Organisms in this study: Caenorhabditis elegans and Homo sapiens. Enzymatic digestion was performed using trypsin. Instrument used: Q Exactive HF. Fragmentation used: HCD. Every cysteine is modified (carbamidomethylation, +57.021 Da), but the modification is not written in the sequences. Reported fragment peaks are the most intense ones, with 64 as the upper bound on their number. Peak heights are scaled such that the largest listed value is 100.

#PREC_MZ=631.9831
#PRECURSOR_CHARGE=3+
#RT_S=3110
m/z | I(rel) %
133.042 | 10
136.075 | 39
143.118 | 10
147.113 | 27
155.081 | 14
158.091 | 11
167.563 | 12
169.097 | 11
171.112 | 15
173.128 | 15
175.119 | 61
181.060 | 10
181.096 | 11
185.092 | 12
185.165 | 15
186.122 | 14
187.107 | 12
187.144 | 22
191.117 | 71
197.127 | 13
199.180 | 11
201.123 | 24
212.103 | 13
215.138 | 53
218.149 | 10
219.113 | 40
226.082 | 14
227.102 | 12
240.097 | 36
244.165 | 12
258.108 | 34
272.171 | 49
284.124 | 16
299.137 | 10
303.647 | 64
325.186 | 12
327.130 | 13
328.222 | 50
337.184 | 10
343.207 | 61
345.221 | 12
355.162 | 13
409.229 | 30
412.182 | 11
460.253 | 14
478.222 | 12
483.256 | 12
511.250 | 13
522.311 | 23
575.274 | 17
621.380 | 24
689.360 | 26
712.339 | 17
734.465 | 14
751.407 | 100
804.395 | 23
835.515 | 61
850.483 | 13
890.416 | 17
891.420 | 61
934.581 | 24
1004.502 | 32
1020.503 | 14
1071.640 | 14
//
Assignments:
y(1) 175.119
y(2) 272.171
y(3) 409.229
y(4) 522.311
y(5) 621.380
y(6) 734.465
y(7) 835.515
y(8) 934.581
y(9) 1071.640
b(2) 219.113
y(1)-NH3 158.091
a(2) 191.117
immonium C(cam) 133.042
Match: FATDNNCHVTLVIHPR
Probability: 0.99
Competing matches: none in contention
PTMs: only the fixed ones
Calculated mass: 1892.9316 Da
Error: -2.2 ppm
Explained intensity: 28%
Bond coverage: 10 of 15
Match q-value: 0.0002
From protein: Twinkle mtDNA helicase (TWNK, Q96RR1)
Residues: 545-560
Species: Homo sapiens